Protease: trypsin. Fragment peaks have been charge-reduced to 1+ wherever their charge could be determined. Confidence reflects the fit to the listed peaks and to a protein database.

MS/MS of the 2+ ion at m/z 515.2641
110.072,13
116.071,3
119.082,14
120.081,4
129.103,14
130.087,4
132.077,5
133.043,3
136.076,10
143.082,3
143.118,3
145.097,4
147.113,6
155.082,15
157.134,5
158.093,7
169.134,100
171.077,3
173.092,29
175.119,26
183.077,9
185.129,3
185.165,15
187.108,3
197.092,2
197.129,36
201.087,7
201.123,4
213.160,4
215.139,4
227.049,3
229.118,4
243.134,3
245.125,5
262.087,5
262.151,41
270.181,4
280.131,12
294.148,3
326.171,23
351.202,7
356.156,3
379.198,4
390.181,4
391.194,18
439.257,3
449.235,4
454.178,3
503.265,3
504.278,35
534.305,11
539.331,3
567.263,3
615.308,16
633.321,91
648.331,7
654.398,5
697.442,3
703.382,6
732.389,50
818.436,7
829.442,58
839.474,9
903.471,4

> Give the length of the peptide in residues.
Number of residues: 9.

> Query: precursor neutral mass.
Neutral mass = 2 × (m/z − 1.00728) = 1028.514 Da.

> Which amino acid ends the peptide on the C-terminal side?
Arginine, R.

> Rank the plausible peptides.
1) EAPVEIESR: 99%

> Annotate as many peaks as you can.
158.093 [y1-17] | 169.134 [internal-PV-28] | 173.092 [a2] | 175.119 [y1] | 183.077 [b2-18] | 197.129 [internal-PV] | 201.087 [b2] | 201.123 [internal-VE-28] | 215.139 [internal-EI-28] | 229.118 [internal-VE] | 243.134 [internal-EI] | 245.125 [y2-17] | 262.151 [y2] | 280.131 [b3-18] | 326.171 [internal-PVE] | 379.198 [b4-18] | 391.194 [y3] | 439.257 [internal-PVEI] | 504.278 [y4] | 615.308 [y5-18] | 633.321 [y5] | 732.389 [y6] | 829.442 [y7]